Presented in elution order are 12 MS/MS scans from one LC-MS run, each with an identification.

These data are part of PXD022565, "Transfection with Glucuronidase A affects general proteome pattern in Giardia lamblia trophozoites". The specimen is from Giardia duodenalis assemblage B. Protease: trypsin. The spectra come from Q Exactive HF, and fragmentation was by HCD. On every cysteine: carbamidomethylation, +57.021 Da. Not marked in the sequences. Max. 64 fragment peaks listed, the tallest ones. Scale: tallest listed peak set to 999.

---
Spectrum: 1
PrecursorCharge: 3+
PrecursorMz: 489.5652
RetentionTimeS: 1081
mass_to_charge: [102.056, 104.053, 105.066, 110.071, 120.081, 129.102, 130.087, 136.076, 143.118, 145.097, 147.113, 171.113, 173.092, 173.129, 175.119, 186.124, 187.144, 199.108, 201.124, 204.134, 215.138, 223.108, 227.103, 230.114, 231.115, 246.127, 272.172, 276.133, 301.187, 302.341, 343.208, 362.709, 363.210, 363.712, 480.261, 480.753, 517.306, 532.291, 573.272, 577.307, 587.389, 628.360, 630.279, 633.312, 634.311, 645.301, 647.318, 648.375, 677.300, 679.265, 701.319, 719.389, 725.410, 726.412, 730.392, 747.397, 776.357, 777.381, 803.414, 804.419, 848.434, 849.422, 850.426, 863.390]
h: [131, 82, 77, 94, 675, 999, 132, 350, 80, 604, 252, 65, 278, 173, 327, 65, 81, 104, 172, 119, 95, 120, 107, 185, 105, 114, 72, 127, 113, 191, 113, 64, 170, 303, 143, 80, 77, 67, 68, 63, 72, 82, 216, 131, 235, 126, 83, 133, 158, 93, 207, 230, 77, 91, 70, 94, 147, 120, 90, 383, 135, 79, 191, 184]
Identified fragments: 175.119 y1 +R; 634.311 y5; 747.397 y6 +L; 677.300 y12++; 201.124 b2 +IS; 645.301 y12-CH4SO++; 173.129 a2; 102.056 E immonium; 104.053 M immonium
First choice: ISGM[Oxidation]EGELSDKER
Posterior probability: 90%

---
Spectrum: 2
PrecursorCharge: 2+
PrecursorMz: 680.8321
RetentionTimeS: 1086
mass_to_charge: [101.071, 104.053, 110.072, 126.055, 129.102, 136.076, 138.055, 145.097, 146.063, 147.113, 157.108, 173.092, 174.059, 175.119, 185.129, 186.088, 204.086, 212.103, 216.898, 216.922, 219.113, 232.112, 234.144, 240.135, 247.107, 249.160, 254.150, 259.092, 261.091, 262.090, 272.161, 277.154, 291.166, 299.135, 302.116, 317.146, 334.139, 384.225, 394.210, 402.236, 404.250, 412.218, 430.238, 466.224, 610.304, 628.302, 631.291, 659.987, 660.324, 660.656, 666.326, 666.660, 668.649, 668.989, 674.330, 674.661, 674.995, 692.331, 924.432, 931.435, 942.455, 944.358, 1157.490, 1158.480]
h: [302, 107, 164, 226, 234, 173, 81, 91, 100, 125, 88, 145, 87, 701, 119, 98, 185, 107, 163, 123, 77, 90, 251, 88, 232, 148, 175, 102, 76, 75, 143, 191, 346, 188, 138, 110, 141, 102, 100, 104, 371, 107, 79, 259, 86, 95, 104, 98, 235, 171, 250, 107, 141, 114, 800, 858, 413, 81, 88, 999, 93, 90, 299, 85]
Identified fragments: 147.113 y1 +K; 931.435 y8; 466.224 y8++; 173.092 b2 +AT; 317.146 b4 +GS; 129.102 y1-H2O; 212.103 b3-H2O; 299.135 b4-H2O; 412.218 b5-H2O; 145.097 a2; 101.071 Q immonium
First choice: ATGSLPEETEQAK
Posterior probability: 90%

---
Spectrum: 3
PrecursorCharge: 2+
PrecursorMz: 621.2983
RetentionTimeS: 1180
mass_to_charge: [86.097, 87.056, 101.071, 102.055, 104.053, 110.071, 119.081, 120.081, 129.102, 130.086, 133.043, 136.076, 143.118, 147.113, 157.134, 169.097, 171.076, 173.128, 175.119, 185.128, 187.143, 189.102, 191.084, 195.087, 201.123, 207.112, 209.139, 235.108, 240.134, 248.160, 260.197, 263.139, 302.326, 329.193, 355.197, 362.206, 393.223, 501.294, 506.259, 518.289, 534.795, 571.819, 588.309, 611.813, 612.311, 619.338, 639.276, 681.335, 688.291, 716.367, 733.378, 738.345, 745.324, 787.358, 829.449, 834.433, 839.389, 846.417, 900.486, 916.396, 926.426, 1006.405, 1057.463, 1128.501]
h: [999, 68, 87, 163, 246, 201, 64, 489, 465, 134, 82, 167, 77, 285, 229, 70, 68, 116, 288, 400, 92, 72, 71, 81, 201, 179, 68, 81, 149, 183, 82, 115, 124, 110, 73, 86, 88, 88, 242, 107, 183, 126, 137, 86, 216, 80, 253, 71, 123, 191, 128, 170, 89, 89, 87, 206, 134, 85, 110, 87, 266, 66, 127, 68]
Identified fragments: 147.113 y1 +K; 639.276 y6; 738.345 y7 +V; 839.389 y8 +T; 926.426 y9 +S; 1057.463 y10 +M; 1128.501 y11 +A; 185.128 b2 +IA; 129.102 y1-H2O; 130.086 y1-NH3; 157.134 a2; 86.097 L/I immonium; 104.053 M immonium; 133.043 C(cam) immonium
First choice: IAMSTVGTCSSK
Posterior probability: 99%

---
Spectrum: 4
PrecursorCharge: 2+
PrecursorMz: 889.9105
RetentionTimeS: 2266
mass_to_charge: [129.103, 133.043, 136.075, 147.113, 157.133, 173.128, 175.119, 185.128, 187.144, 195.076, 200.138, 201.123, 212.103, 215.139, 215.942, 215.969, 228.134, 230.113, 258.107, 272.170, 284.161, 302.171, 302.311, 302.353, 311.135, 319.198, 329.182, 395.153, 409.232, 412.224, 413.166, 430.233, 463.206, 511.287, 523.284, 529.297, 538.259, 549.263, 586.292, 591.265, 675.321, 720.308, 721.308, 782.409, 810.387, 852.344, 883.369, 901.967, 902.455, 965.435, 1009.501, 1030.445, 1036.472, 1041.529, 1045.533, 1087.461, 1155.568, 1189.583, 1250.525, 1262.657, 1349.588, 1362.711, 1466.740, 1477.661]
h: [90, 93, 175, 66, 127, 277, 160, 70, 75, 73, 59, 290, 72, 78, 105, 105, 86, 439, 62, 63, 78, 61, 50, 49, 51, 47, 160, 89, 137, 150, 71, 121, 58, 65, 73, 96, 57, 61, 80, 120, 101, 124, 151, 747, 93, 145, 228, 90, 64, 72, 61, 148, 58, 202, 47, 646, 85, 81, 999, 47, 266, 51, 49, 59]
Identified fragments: 175.119 y1 +R; 463.206 y3 +CQ; 591.265 y4 +Q; 720.308 y5 +E; 883.369 y6 +Y; 1030.445 y7 +F; 1087.461 y8 +G; 1250.525 y9 +Y; 1349.588 y10 +V; 1477.661 y11 +Q; 201.123 b2 +SI; 302.171 b3 +T; 430.233 b4 +Q; 529.297 b5 +V; 284.161 b3-H2O; 511.287 b5-H2O; 173.128 a2; 187.144 int IT-CO; 200.138 int QV-CO; 212.103 int TQ-H2O; 215.139 int IT; 228.134 int QV; 230.113 int TQ; 258.107 int EQ; 329.182 int TQV; 133.043 C(cam) immonium; 136.075 Y immonium
First choice: SITQVYGFYEQCQR
Posterior probability: 99%

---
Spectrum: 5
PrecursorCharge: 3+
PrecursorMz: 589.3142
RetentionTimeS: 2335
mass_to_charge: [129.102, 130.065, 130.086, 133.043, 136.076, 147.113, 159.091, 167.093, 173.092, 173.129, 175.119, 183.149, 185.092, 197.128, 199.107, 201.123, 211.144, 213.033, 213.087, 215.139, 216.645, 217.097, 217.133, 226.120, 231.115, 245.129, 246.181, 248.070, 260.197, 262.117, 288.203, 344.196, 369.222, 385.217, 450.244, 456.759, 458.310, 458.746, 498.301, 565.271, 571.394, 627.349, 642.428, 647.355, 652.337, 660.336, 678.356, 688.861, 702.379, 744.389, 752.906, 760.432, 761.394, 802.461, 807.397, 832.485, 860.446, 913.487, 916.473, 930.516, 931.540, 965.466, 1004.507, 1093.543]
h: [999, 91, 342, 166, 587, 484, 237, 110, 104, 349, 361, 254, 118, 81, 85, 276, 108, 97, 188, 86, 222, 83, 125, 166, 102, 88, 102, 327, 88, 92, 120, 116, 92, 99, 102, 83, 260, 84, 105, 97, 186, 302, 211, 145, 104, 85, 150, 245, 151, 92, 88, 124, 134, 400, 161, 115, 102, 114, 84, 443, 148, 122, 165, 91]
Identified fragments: 147.113 y1 +K; 246.181 y2 +V; 647.355 y5 +SQW; 760.432 y6 +L; 1004.507 y8 +DE; 688.861 y11++ +PFK; 752.906 y12++ +K; 262.117 b2 +FN; 129.102 y1-H2O; 130.086 y1-NH3; 744.389 y12-NH3++; 159.091 W immonium
First choice: FNKPFKDELSQWVK
Posterior probability: 99%

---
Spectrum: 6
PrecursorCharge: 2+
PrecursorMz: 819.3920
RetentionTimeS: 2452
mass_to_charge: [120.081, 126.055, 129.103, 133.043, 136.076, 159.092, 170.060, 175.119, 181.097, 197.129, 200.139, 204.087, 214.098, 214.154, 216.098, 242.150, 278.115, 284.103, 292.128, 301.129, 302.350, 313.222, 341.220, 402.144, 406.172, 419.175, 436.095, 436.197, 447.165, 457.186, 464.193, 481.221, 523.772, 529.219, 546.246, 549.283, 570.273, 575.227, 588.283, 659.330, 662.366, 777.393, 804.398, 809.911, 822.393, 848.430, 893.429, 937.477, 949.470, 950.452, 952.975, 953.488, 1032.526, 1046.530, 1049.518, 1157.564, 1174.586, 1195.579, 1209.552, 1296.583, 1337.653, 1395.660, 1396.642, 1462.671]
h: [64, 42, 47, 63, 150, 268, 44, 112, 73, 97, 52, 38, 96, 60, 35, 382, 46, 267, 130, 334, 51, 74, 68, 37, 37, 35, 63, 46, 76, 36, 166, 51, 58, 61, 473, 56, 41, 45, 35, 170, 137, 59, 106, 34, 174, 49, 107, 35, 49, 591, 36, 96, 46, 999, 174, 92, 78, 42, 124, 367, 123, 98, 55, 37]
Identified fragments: 175.119 y1 +R; 436.197 y3 +CT; 549.283 y4 +L; 662.366 y5 +I; 777.393 y6 +D; 848.430 y7 +A; 949.470 y8 +T; 1046.530 y9 +P; 523.772 y9++; 1174.586 y10 +Q; 1337.653 y11 +Y; 301.129 b2 +WN; 464.193 b3 +Y; 419.175 y3-NH3; 1157.564 y10-NH3; 284.103 b2-NH3; 447.165 b3-NH3; 575.227 b4-NH3; 278.115 int NY; 292.128 int YQ; 406.172 int NYQ; 133.043 C(cam) immonium; 136.076 Y immonium; 159.092 W immonium
First choice: WNYQPTADILCTR
Posterior probability: 99%
Probable co-eluting peptide: GALVSCVGAYLPNCR (2+, m/z 818.91): 242.150 b3; 341.220 b4; 546.246 y4; 588.283 b6; 659.330 y5; 822.393 y6; 893.429 y7; 950.452 y8; 1049.518 y9; 1209.552 y10; 1296.583 y11; 1395.660 y12

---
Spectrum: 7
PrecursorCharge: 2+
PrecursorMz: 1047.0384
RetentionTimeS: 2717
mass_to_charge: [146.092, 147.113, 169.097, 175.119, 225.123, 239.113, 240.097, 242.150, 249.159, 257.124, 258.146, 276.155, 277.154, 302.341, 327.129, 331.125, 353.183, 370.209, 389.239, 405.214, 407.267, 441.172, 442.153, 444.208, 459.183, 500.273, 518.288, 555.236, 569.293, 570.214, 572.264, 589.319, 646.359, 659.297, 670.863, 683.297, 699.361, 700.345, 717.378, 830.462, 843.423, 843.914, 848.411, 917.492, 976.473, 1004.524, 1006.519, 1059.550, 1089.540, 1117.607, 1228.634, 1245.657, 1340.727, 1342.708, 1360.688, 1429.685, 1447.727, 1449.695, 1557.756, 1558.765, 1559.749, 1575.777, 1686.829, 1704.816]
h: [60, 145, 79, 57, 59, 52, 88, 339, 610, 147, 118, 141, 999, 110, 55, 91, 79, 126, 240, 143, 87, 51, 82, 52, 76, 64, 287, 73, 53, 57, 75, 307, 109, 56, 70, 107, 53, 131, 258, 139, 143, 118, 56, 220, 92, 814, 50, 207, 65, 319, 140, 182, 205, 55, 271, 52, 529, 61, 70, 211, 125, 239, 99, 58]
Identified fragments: 147.113 y1 +K; 276.155 y2 +E; 389.239 y3 +L; 589.319 y5 +AE; 717.378 y6 +Q; 830.462 y7 +L; 917.492 y8 +S; 1004.524 y9 +S; 1117.607 y10 +I; 1245.657 y11 +Q; 1360.688 y12 +D; 1447.727 y13 +S; 277.154 b2 +LY; 646.359 b5 +LQQ; 848.411 b7 +SD; 976.473 b8 +Q; 258.146 y2-H2O; 500.273 y4-H2O; 699.361 y6-H2O; 700.345 y6-NH3; 1228.634 y11-NH3; 1557.756 y14-H2O; 843.423 y15-H2O++; 843.914 y15-NH3++; 1558.765 b14-NH3; 1686.829 b15-H2O; 249.159 a2; 242.150 int LQ; 257.124 int QQ; 331.125 int QSD; 370.209 int LQQ; 405.214 int YLQ; 444.208 int SDQI; 459.183 int QQSD
First choice: LYLQQSDQISSLQAELEK
Posterior probability: 98%

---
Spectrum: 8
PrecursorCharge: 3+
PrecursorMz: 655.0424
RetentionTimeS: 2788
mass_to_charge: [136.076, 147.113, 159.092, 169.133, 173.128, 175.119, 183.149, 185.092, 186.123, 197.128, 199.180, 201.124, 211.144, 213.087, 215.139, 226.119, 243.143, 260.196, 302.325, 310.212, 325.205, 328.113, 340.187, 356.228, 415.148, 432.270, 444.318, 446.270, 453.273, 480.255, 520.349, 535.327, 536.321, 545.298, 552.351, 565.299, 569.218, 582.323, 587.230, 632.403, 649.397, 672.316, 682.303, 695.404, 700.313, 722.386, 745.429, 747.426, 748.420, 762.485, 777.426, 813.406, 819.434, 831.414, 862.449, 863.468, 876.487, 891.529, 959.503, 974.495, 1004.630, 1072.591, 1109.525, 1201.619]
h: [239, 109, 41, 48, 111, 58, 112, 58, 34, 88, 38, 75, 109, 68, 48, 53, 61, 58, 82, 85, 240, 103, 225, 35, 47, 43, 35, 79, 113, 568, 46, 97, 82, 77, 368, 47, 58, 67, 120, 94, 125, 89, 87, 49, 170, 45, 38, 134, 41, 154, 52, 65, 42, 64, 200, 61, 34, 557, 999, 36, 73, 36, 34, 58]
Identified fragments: 147.113 y1 +K; 260.196 y2 +I; 444.318 y4 +AL; 632.403 y6 +ST; 747.426 y7 +D; 862.449 y8 +D; 959.503 y9 +P; 480.255 y9++; 1072.591 y10 +I; 1201.619 y11 +E; 243.143 b2 +NK; 552.351 b5 +PVL; 649.397 b6 +P; 325.205 b6++; 762.485 b7 +I; 891.529 b8 +E; 446.270 b8++; 226.119 b2-NH3; 535.327 b5-NH3; 169.133 int PV-CO; 183.149 int LP-CO; 185.092 int PD-CO; 197.128 int PV; 211.144 int LP; 213.087 int PD; 310.212 int PVL; 328.113 int PDD; 340.187 int PIE; 415.148 int PDDS; 453.273 int LPIE; 520.349 int PVLPI; 587.230 int PDDSTA
First choice: NKPVLPIEIPDDSTALIK
Posterior probability: 99%

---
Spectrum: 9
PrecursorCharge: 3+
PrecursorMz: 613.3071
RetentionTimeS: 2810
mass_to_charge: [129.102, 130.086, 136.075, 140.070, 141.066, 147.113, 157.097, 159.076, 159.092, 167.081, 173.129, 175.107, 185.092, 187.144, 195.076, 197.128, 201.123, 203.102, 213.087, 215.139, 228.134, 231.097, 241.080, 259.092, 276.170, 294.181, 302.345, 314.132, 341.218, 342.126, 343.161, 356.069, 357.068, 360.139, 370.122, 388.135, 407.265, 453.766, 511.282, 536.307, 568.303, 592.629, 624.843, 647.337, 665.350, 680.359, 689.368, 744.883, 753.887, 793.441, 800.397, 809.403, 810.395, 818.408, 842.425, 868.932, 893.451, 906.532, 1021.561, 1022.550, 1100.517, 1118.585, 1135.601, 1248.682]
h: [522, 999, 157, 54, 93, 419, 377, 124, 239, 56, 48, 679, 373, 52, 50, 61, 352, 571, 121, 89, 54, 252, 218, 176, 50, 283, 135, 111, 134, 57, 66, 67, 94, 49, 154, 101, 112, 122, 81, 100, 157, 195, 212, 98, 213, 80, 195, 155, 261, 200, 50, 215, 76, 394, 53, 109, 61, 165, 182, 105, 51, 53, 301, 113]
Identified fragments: 147.113 y1 +K; 294.181 y2 +F; 407.265 y3 +L; 536.307 y4 +E; 665.350 y5 +E; 793.441 y6 +K; 906.532 y7 +L; 453.766 y7++; 1021.561 y8 +D; 511.282 y8++; 1135.601 y9 +N; 568.303 y9++; 1248.682 y10 +L; 624.843 y10++; 689.368 y11++ +E; 753.887 y12++ +E; 818.408 y13++ +E; 868.932 y14++ +T; 203.102 b2 +TT; 129.102 y1-H2O; 130.086 y1-NH3; 276.170 y2-H2O; 647.337 y5-H2O; 680.359 y11-H2O++; 744.883 y12-H2O++; 809.403 y13-H2O++; 185.092 b2-H2O; 314.132 b3-H2O; 175.107 a2; 213.087 int TE-H2O; 228.134 int LN; 231.097 int TE; 241.080 int EE-H2O; 259.092 int EE; 343.161 int LND; 360.139 int TEE; 370.122 int EEE-H2O; 388.135 int EEE
First choice: TTEEELNDLKEELFK
Posterior probability: 99%

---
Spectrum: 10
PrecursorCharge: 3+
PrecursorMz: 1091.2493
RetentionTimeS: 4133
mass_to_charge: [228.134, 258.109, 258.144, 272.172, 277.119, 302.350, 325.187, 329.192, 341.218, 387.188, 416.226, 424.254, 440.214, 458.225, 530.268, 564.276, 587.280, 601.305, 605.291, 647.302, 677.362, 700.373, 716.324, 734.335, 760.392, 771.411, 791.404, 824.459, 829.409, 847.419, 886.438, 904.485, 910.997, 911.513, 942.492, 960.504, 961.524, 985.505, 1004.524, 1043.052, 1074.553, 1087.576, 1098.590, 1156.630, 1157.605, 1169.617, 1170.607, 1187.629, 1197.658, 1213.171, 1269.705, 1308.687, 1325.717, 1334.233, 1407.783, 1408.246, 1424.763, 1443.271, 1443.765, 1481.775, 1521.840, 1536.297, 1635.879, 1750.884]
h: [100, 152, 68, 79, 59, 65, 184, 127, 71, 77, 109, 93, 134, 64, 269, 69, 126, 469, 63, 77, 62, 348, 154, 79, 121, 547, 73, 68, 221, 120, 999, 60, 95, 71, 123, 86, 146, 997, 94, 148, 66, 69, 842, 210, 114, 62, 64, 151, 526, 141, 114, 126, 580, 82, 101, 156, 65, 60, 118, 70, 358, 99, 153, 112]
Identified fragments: 272.172 y2 +PR; 329.192 y3 +G; 416.226 y4 +S; 530.268 y5 +N; 601.305 y6 +A; 700.373 y7 +V; 771.411 y8 +A; 886.438 y9 +D; 985.505 y10 +V; 1098.590 y11 +L; 1197.658 y12 +V; 1325.717 y13 +Q; 1521.840 y15 +PV; 1635.879 y16 +N; 910.997 y18++ +GK; 961.524 y19++ +T; 1043.052 y20++ +Y; 1156.630 y22++ +NL; 1213.171 y23++ +I; 1269.705 y24++ +L; 1334.233 y25++ +E; 1443.271 y27++ +AF; 1536.297 y29++ +GE; 258.144 b3 +TVG; 387.188 b4 +E; 458.225 b5 +A; 605.291 b6 +F; 734.335 b7 +E; 847.419 b8 +L; 960.504 b9 +I; 1074.553 b10 +N; 1187.629 b11 +L; 1750.884 b16; 1087.576 b20++; 1308.687 y13-NH3; 440.214 b5-H2O; 587.280 b6-H2O; 716.324 b7-H2O; 829.409 b8-H2O; 942.492 b9-H2O; 1169.617 b11-H2O; 1170.607 b11-NH3; 228.134 int IN; 258.109 int GEA; 277.119 int FE; 325.187 int PVQ; 341.218 int LIN; 424.254 int PVQV; 1443.765 y27++ 13C
First choice: TVGEAFELINLYTGKNPVQVLVDAVANSGPR
Posterior probability: 99%

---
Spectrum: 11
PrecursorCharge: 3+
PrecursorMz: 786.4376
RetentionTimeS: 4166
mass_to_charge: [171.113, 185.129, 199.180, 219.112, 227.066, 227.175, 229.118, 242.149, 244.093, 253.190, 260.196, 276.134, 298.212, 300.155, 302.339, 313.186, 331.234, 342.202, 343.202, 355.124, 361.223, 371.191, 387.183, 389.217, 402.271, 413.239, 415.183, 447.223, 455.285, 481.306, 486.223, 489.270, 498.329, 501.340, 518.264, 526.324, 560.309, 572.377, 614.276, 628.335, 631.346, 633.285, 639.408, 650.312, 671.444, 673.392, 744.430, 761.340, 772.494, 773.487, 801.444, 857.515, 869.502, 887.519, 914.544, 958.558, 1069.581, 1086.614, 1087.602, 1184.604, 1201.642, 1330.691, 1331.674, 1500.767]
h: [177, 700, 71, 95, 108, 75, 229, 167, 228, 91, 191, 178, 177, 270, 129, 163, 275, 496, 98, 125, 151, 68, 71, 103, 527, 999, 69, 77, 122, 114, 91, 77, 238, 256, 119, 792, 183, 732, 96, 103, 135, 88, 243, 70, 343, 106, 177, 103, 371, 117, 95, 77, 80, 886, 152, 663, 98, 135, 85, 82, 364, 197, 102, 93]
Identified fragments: 260.196 y2 +IK; 331.234 y3 +A; 402.271 y4 +A; 501.340 y5 +V; 572.377 y6 +A; 671.444 y7 +V; 772.494 y8 +T; 887.519 y9 +D; 958.558 y10 +A; 1086.614 y11 +Q; 1201.642 y12 +D; 1330.691 y13 +E; 185.129 b2 +AI; 298.212 b3 +I; 413.239 b4 +D; 526.324 b5 +L; 639.408 b6 +I; 857.515 b8 +FA; 869.502 y9-H2O; 1069.581 y11-NH3; 498.329 a5; 171.113 int GL; 199.180 int II-CO; 219.112 int FA; 227.175 int II; 229.118 int ID; 242.149 int AGL; 244.093 int DQ; 276.134 int FAG; 300.155 int GLE; 313.186 int AVAA; 342.202 int IID; 371.191 int AGLE; 389.217 int IFAG; 415.183 int GLED; 455.285 int IIDL; 486.223 int LEDQ; 489.270 int DLIF
First choice: AIIDLIFAGLEDQADTVAVAAIK
Posterior probability: 99%

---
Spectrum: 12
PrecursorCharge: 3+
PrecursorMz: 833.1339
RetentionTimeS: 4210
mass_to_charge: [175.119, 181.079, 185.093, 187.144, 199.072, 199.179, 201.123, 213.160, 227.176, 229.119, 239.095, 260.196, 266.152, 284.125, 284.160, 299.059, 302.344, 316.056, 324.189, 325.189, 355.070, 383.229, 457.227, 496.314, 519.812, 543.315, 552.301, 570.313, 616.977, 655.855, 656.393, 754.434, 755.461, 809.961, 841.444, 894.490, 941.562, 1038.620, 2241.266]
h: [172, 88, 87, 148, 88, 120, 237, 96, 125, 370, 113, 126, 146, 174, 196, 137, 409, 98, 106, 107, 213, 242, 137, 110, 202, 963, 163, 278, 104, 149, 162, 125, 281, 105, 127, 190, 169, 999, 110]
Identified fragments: 260.196 y2 +LK; 543.315 y5 +PAD; 656.393 y6 +I; 755.461 y7 +V; 941.562 y9 +SV; 1038.620 y10 +P; 519.812 y10++; 229.119 b2 +EV; 457.227 b4 +ID; 570.313 b5 +I; 754.434 b7 +LA; 324.189 b3-H2O; 552.301 b5-H2O; 894.490 b9-H2O; 201.123 a2; 185.093 int PS; 199.179 int IL-CO; 213.160 int VI; 227.176 int IL; 266.152 int PSV-H2O; 284.125 int PAD; 284.160 int PSV; 383.229 int PSVV; 496.314 int PSVVI
First choice: EVIDILASAAESFLPSVVIPADLK
Posterior probability: 90%